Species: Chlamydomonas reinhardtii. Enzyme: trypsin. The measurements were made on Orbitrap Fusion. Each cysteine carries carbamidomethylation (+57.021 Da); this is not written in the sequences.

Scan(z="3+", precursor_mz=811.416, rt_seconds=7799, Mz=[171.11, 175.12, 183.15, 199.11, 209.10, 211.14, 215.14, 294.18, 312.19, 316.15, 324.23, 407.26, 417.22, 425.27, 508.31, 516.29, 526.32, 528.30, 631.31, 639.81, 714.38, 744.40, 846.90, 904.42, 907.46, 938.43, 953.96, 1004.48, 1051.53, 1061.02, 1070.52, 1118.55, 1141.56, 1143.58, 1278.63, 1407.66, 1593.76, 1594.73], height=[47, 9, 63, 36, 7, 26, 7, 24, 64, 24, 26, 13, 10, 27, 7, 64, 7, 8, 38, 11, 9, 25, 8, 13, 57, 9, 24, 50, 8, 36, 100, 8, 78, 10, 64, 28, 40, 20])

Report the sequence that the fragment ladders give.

The precursor has m/z 811.416 and charge 3+, which gives a neutral mass of 2431.226 Da.

Here is the y series, read from the C-terminus and starting from water plus a proton (19.018):
y1 175.12: +156.10 = R
y3 417.22: +242.10 = tentatively N + Q, order unknown
y4 516.29: +99.07 = V
y5 631.31: +115.02 = D
y6 744.40: +113.09 = L/I
y7 907.46: +163.06 = Y
y8 1070.52: +163.06 = Y
y9 1141.56: +71.04 = A
y10 1278.63: +137.07 = H
y11 1407.66: +129.03 = E
y12 1593.76: +186.10 = W
How far from the last y ion to MH+? 838.47 = an unread stretch

Series: b; read from: N-terminus; start: a proton (1.007):
b2 199.11: +198.10 = tentatively P + T, order unknown
b3 312.19: +113.08 = L/I
b4 425.27: +113.08 = L/I
b5 526.32: +101.05 = T

Between the cleavages of b 526.32 and y 1593.76, by the precursor mass: 313.16 = an unread stretch

Putting the steps together: [gap 198.10]LLT[gap 313.16]WEHAYYLDV[gap 242.10]R. This is not a full sequence. Mass does not tell L from I, so L stands for either.

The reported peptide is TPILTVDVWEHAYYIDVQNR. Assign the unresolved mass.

Gap 198.10 -> TP (198.100)
Gap 313.16 -> VDV (313.164)
Gap 242.10 -> QN (242.102)
Calculated mass 2431.217 Da; observed 2431.226 Da.

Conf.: confident, 99%
Annotation: 171.11 = a2, 175.12 = y1, 183.15 = PI-28 internal, 199.11 = b2, 209.10 = HA internal, 211.14 = PI internal, 215.14 = LT internal, 294.18 = b3-18, 312.19 = b3, 316.15 = TVD internal, 324.23 = PIL internal, 407.26 = b4-18, 417.22 = y3, 425.27 = b4, 508.31 = b5-18, 516.29 = y4, 526.32 = b5, 631.31 = y5, 639.81 = y10^2+, 744.40 = y6, 846.90 = y13^2+, 904.42 = y14^2+, 907.46 = y7, 953.96 = y15^2+, 1004.48 = y16^2+, 1061.02 = y17^2+, 1070.52 = y8, 1141.56 = y9, 1278.63 = y10, 1407.66 = y11, 1593.76 = y12